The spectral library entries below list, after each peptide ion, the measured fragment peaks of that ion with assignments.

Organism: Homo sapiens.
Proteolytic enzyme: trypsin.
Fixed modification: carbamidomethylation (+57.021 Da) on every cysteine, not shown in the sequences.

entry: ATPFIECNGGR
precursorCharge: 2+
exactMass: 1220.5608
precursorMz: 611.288
m_z: [120.081, 127.087, 129.102, 145.097, 157.134, 158.093, 159.077, 173.057, 173.092, 173.128, 175.119, 181.097, 185.128, 201.124, 209.093, 215.140, 217.134, 229.118, 233.166, 243.135, 244.093, 245.129, 252.134, 254.150, 261.157, 286.141, 289.163, 315.130, 358.213, 386.178, 403.210, 417.215, 418.205, 476.720, 487.254, 516.240, 516.735, 546.206, 547.248, 563.236, 575.771, 648.295, 674.273, 675.260, 692.278, 788.334, 795.363, 805.361, 820.410, 866.404, 923.420, 934.425, 935.407, 949.447, 952.431, 1020.447, 1032.467, 1038.447, 1049.483]
int: [7, 4, 2, 14, 15, 2, 1, 1, 8, 1, 5, 1, 5, 2, 2, 1, 44, 1, 4, 2, 3, 43, 3, 2, 2, 1, 4, 2, 6, 1, 3, 1, 1, 1, 4, 1, 2, 1, 2, 24, 2, 8, 3, 3, 69, 1, 14, 99, 3, 3, 13, 1, 1, 2, 64, 2, 1, 20, 100]
label: ["imm F", null, null, "a2", null, "y1-NH3", null, null, "b2", null, "y1", null, null, null, null, "internal IE-CO", "internal PF-CO", null, null, "internal IE", null, "internal PF", "b3-H2O", null, null, null, "y3", null, "internal PFI", "y4-NH3", null, "b4", null, "y8++", "internal PFIE", "y9-H2O++", "y9-NH3++", "y5-NH3", null, "y5", "y10++", null, "y6-H2O", null, "y6", "y7-NH3", null, "y7", null, null, null, "y8-H2O", "y8-NH3", null, "y8", null, "y9-NH3", null, "y9"]
Match probability: 0.99